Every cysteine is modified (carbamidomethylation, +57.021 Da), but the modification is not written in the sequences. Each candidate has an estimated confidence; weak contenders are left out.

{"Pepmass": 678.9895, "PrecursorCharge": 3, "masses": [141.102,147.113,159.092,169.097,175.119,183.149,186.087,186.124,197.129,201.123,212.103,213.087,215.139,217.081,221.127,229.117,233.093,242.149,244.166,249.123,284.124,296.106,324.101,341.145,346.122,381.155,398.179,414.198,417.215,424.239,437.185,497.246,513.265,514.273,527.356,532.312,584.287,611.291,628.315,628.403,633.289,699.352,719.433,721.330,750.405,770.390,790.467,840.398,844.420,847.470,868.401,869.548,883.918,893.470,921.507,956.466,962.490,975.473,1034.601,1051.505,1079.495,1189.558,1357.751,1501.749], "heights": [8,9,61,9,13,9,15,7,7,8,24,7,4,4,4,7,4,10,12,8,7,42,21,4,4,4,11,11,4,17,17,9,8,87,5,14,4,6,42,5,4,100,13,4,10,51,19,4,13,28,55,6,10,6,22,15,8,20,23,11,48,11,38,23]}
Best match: KFCVEGFPNWAANPGNAR (prob. 0.99)
Modified residues: only the fixed ones
Intensity explained: 53%
Neutral mass: 2033.947 Da
Order taken from the database: K1-G6, P8-N9, G15-A17
Peak labels:
W immonium 159.092
y1 175.119
internal AN 186.087
internal VE-28 201.123
internal PN 212.103
internal VE 229.117
internal PNW 398.179
y4 417.215
y5-17 497.246
y5 514.273
y11^2 584.287
y6-17 611.291
y6 628.315
b10^2 633.289
y7 699.352
b6 721.330
y8 770.390
b7 868.401
y9 956.466
a9 1051.505
b9 1079.495

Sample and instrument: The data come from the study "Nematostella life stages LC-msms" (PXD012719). Sample from Nematostella vectensis. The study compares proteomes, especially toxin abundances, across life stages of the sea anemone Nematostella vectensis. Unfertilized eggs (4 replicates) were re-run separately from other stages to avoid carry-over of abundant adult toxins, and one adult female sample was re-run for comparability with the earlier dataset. Protein digestion was performed with trypsin. Instrument = Q Exactive. Fragment m/z values are singly charged equivalents where a charge could be assigned, and as recorded otherwise.